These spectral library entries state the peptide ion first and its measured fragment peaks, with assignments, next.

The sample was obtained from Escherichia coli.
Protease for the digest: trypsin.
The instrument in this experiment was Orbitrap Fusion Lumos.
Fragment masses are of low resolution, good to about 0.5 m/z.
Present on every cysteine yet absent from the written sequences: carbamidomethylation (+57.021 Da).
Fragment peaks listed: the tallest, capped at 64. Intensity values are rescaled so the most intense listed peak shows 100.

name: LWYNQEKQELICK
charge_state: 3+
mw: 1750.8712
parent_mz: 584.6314
mz_array: [147.13, 159.09, 169.15, 170.09, 171.09, 175.13, 183.10, 185.15, 187.08, 199.12, 201.10, 215.15, 216.08, 223.21, 226.17, 227.09, 233.19, 240.09, 243.10, 244.14, 251.16, 254.18, 257.13, 258.17, 261.18, 272.20, 273.13, 278.16, 289.13, 290.16, 300.15, 301.10, 305.14, 307.17, 308.16, 322.19, 326.11, 327.15, 356.09, 359.11, 371.30, 372.16, 412.12, 420.23, 426.21, 438.18, 446.18, 483.34, 497.25, 500.20, 533.24, 556.30, 566.17, 567.33, 581.30, 645.25, 662.26, 756.31, 757.36, 773.31, 790.39, 917.41, 918.50, 1167.65]
intensity_array: [29, 44, 10, 10, 9, 26, 14, 13, 24, 17, 11, 10, 11, 25, 16, 19, 15, 17, 20, 10, 11, 9, 11, 16, 16, 48, 10, 14, 13, 17, 21, 10, 13, 81, 10, 21, 10, 10, 11, 16, 18, 20, 9, 19, 11, 10, 10, 9, 11, 13, 19, 10, 9, 13, 18, 14, 17, 15, 12, 10, 11, 19, 24, 100]
assignment: ["y1+", "imm(W)", null, null, null, null, null, null, null, null, null, null, null, null, null, null, null, null, null, null, null, null, null, null, null, "a2+", null, null, "y2-H2O+ or b4++", null, "b2+", null, null, "y2+", null, null, null, null, null, null, null, null, null, "y3+", null, null, null, null, null, null, "y4+", null, null, null, null, "y10++ or y5-NH3+", "y5+", null, null, null, "y6+", null, "y7+", null]
Estimated probability: 0.98

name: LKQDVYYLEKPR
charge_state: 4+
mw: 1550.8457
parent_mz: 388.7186
mz_array: [130.21, 132.09, 136.13, 137.05, 147.08, 158.09, 159.04, 175.11, 177.06, 185.14, 187.14, 195.08, 197.04, 199.14, 200.20, 201.17, 211.10, 212.06, 213.10, 215.13, 226.11, 239.10, 240.11, 242.19, 243.15, 244.12, 245.08, 249.24, 250.07, 254.13, 255.12, 258.12, 260.18, 261.18, 272.15, 274.15, 276.18, 277.14, 279.14, 294.17, 299.16, 300.16, 312.11, 321.70, 327.17, 343.15, 345.14, 354.14, 370.13, 371.18, 372.14, 383.21, 400.22, 401.20, 511.22, 529.23, 530.19, 545.09, 571.23, 642.33, 643.36, 664.23, 805.42, 806.37]
intensity_array: [10, 8, 100, 9, 18, 7, 12, 32, 11, 7, 12, 6, 5, 5, 6, 5, 5, 6, 9, 8, 5, 8, 12, 9, 7, 10, 7, 10, 7, 5, 20, 9, 8, 6, 29, 7, 7, 5, 5, 7, 18, 6, 12, 6, 6, 9, 9, 6, 7, 15, 11, 5, 19, 11, 5, 31, 8, 7, 8, 29, 11, 6, 10, 5]
assignment: [null, null, "imm(Y)", null, null, "y1-NH3+", null, "y1+", null, null, null, null, null, null, null, null, null, null, null, null, null, null, null, "b2+", null, null, null, null, null, "y2-H2O+", "y2-NH3+", null, null, null, "y2+", null, null, null, null, null, null, null, null, "y5++", null, null, null, null, "b3+", null, null, "y3-NH3+", "y3+", null, "y4-H2O+", "y4+", "y4+ 13C", null, null, "y5+", "y5+ 13C", null, "y6+", "y6+ 13C"]
Estimated probability: 0.99

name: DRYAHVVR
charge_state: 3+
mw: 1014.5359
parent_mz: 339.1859
mz_array: [102.05, 110.15, 111.17, 112.11, 115.07, 116.09, 120.17, 129.14, 130.15, 136.07, 140.07, 142.04, 158.06, 171.09, 175.13, 180.09, 182.10, 183.10, 185.09, 187.12, 193.04, 197.08, 199.17, 208.07, 209.15, 210.11, 213.08, 225.18, 227.01, 228.14, 237.11, 238.08, 239.07, 251.22, 255.07, 256.09, 257.16, 268.23, 269.07, 272.08, 274.14, 275.13, 276.07, 280.08, 293.17, 294.14, 295.09, 304.12, 308.20, 308.86, 311.13, 321.16, 322.09, 323.08, 363.17, 373.21, 374.24, 400.21, 407.17, 435.20, 478.17, 479.29, 506.16, 511.13]
intensity_array: [4, 100, 5, 6, 4, 4, 4, 8, 7, 24, 3, 5, 6, 8, 29, 10, 8, 4, 4, 5, 3, 9, 4, 7, 8, 4, 5, 12, 4, 5, 6, 4, 4, 4, 18, 5, 6, 10, 3, 22, 14, 5, 3, 4, 9, 5, 4, 5, 4, 4, 4, 6, 6, 5, 5, 18, 5, 3, 7, 8, 14, 3, 7, 3]
assignment: [null, "imm(H)", null, null, null, null, null, null, null, "imm(Y)", null, null, null, null, "y1+", null, null, null, null, null, null, null, null, null, null, null, null, null, null, null, null, null, null, null, "b2-NH3+", null, null, null, null, "b2+", "y2+", null, null, null, null, null, null, null, null, null, null, null, null, null, null, "y3+", "y3+ 13C", null, "a3+", "b3+", null, null, "b4+", null]
Estimated probability: 0.99

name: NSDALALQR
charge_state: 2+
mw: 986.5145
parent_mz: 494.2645
mz_array: [112.13, 115.13, 129.17, 157.09, 158.01, 171.10, 174.09, 175.09, 177.13, 185.15, 186.10, 199.21, 202.09, 203.16, 213.14, 214.18, 227.14, 256.07, 267.10, 268.17, 269.09, 272.09, 273.11, 274.15, 282.11, 286.16, 288.22, 300.13, 303.24, 312.17, 317.13, 326.10, 344.13, 359.14, 361.14, 362.11, 371.17, 381.19, 416.25, 458.18, 459.08, 476.16, 477.22, 485.70, 487.22, 488.25, 560.33, 571.33, 577.27, 578.28, 600.30, 601.42, 629.39, 671.37, 672.26, 676.21, 700.33, 701.26, 762.24, 775.30, 776.28, 786.36, 787.39, 883.51]
intensity_array: [7, 7, 13, 20, 14, 16, 16, 74, 6, 100, 21, 16, 14, 8, 45, 8, 6, 9, 8, 11, 7, 6, 11, 6, 7, 9, 32, 10, 6, 10, 7, 6, 8, 11, 60, 6, 9, 11, 14, 7, 11, 11, 7, 14, 50, 10, 6, 6, 39, 6, 27, 10, 6, 33, 15, 52, 20, 8, 17, 74, 26, 22, 8, 11]
assignment: [null, null, null, "y1-H2O+", null, null, "a2+", "y1+", null, null, null, null, "b2+", null, null, null, null, null, null, null, null, null, null, null, null, "y2-NH3+", null, "b3-NH3+", "y2+", null, "b3+", null, null, null, null, null, null, null, "y3+", null, null, null, null, null, "y4+", "y4+ 13C", null, null, null, null, "y5+", "y5+ 13C", null, "y6+", "y6+ 13C", null, null, null, null, null, null, "y7+", "y7+ 13C", null]
Estimated probability: 0.99